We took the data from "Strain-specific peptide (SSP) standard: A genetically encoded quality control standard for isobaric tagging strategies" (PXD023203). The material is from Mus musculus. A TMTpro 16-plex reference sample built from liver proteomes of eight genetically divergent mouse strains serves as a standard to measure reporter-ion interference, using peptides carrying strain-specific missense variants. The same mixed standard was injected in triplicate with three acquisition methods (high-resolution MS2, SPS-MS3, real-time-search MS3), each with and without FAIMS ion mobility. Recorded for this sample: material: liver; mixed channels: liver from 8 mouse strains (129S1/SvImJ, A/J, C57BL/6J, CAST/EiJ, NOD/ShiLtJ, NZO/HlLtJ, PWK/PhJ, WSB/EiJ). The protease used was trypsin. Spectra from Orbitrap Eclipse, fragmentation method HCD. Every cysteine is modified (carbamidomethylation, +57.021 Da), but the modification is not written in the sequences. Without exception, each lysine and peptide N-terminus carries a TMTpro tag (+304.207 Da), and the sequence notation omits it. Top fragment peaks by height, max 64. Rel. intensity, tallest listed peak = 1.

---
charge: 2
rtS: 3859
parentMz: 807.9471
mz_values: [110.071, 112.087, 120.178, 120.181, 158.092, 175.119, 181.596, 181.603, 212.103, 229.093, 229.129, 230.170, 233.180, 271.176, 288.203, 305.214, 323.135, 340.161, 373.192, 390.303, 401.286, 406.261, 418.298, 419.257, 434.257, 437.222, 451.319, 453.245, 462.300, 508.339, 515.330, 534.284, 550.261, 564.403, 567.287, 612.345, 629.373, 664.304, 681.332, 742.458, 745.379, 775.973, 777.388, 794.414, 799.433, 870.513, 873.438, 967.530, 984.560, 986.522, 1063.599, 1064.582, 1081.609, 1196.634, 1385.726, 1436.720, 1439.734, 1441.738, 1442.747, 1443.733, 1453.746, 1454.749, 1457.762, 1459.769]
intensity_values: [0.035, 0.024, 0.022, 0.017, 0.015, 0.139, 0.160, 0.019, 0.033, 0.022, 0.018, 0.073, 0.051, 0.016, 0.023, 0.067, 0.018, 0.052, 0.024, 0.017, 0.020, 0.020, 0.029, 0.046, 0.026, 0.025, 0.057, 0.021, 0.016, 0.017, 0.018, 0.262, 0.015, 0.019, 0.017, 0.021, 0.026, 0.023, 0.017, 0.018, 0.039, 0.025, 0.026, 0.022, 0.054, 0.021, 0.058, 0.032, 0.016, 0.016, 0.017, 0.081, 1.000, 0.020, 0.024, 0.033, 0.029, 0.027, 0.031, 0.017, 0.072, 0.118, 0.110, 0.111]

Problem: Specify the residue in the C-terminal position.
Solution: Arginine (R).

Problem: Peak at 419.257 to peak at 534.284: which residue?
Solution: The two peaks differ by 115.027; this matches aspartate (D), residue mass 115.027.

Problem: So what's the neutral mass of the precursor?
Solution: The value is 1613.880 Da, the product of (m/z − 1.00728) and 2.

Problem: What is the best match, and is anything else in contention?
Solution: NDPNQLNNLIR
Est. probability: 99%

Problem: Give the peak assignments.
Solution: 1081.609 y9, 534.284 b2, 175.119 y1, 1064.582 y9-NH3, 305.214 cleaved tag, 873.438 b5, 799.433 precursor-NH3^2, 340.161 internal PNQ, 419.257 b1, 745.379 b4, 212.103 internal PN, 967.530 y8-NH3, 629.373 y5, 112.087 immonium R-NH3, 288.203 y2, 229.093 internal NN, 453.245 internal PNQL, 612.345 y5-NH3, 870.513 y7, 401.286 y3, 1196.634 y10, 515.330 y4, 742.458 y6, 681.332 internal PNQLNN, 567.287 internal PNQLN, 984.560 y8, 271.176 y2-NH3, 986.522 b6, 158.092 y1-NH3

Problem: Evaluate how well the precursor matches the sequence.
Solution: The deviation from the calculated m/z of 807.9478 is -0.8 ppm.

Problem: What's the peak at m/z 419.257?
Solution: Peak at m/z 419.257, assigned b1: the first residue (N), charge 1+.

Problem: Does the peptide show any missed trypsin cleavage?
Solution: None were missed.

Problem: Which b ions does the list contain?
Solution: b1, b2, b4, b5 and b6.